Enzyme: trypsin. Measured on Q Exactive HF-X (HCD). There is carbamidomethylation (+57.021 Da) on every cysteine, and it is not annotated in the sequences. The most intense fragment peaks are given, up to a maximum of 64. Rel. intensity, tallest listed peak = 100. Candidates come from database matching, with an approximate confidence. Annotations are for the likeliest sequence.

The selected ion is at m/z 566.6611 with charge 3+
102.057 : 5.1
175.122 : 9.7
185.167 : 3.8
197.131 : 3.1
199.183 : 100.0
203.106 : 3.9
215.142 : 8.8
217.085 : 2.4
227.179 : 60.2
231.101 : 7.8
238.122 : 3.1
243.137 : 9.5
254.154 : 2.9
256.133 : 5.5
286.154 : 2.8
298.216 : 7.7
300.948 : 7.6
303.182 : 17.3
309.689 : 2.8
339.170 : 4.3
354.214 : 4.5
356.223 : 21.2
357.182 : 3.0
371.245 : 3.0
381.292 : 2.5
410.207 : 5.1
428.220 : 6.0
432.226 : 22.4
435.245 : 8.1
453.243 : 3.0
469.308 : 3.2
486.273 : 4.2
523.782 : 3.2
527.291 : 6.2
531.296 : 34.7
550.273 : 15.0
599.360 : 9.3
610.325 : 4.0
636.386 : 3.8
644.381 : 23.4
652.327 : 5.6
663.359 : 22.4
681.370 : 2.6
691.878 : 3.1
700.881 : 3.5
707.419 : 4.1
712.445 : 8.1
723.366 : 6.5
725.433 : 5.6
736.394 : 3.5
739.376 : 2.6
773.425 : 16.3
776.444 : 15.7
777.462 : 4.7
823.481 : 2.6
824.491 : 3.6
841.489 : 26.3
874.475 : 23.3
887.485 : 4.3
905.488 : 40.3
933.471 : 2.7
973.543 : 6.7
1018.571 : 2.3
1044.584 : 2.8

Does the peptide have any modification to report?
The answer is no.

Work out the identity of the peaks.
y1 +R (175.122) | y2 +Q (303.182) | y3 +E (432.226) | y4 +V (531.296) | y5 +L (644.381) | y6 +E (773.425) | y7 +T (874.475) | y8 +V (973.543) | y9 +A (1044.584) | y13²⁺ (700.881) | y14²⁺ +A (736.394) | b2 +LL (227.179) | b3 +A (298.216) | b8 (725.433) | b9 +V (824.491) | y2-NH3 (286.154) | y13-H2O²⁺ (691.878) | b7-H2O (636.386) | b8-H2O (707.419) | a2 (199.183) | int TT (203.106) | int EL-CO (215.142) | int TE (231.101) | int PGT-H2O (238.122) | int EL (243.137) | int PGT (256.133) | int VEQ-H2O (339.170) | int VEQ (357.182) | int PGTTA (428.220) | int PGTTAV (527.291) | E immonium (102.057)

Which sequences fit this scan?
* LLAPGTTAVTELVEQR (very strong)
Probable second peptide in the scan: LIEIIDLM[+15.9949]R/2 at m/z 566.33, with b3 (356.223) | y3 (435.245) | b4 (469.308) | y4 (550.273) | y5 (663.359) | y6 (776.444) | y7 (905.488) | y8 (1018.571)